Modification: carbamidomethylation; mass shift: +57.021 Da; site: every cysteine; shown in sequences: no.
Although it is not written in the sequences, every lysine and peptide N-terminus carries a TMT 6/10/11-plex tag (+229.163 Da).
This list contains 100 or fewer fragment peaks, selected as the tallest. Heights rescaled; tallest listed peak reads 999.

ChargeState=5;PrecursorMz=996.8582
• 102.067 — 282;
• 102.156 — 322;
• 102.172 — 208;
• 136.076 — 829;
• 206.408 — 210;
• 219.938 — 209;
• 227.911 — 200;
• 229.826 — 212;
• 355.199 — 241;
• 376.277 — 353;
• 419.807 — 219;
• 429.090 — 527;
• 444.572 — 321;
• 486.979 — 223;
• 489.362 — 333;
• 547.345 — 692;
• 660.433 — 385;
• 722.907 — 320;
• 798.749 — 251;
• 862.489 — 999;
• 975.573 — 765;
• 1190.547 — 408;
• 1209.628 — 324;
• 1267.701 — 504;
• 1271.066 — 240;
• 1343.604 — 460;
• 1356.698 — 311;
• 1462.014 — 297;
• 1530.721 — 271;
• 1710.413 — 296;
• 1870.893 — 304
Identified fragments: 376.28 y1, 489.36 y2, 547.35 b3, 660.43 b4, 862.49 b6, 975.57 b7, 136.08 Y immonium
Assignment: FVAISDLYEPIDDGSESQVFCSCSYDATTHFETTCNDIK
Confidence in the match: 60%
Other candidates: another sequence or form (40%)
Neutral mass: 4979.255 Da

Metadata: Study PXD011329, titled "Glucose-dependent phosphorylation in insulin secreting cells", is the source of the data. Origin (species): Rattus norvegicus. enzyme=trypsin. Instrument | LTQ Orbitrap Elite.